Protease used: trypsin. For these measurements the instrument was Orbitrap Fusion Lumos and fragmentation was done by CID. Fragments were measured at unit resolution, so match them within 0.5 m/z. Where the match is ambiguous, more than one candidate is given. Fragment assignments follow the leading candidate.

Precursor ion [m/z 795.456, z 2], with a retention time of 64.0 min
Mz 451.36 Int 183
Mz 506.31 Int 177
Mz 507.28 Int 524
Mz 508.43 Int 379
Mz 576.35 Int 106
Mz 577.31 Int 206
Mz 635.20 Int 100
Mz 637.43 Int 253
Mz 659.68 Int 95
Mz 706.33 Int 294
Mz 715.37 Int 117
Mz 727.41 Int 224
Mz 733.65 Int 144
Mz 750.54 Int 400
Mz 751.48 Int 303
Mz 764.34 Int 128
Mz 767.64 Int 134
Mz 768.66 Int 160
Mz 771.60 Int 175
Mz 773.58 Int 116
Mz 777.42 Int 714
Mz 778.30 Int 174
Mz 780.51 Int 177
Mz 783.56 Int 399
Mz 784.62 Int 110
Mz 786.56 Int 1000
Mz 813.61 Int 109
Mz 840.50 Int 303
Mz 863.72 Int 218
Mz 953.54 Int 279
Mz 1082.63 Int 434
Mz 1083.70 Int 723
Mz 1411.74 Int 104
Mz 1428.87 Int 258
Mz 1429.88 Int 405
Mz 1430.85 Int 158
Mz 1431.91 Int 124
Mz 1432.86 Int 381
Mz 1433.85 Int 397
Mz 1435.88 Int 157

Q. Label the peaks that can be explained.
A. 451.36 = y1, 507.28 = b2, 508.43 = y2, 637.43 = y3, 727.41 = b4, 750.54 = y4, 786.56 = precursor-H2O++, 840.50 = b5, 863.72 = y5, 953.54 = b6, 1082.63 = b7, 1083.70 = y7

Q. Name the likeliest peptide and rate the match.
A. (tmtpro)-SDGYILEGK(tmtpro)
Estimated confidence: confident, 99%

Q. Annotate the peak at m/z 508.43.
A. At m/z 508.43 the ion is y2, which denotes the last 2 residues (GK), charge 1+.

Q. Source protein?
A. Small ribosomal subunit protein eS8 (RpS8, Q8MLY8), residues 187 to 195.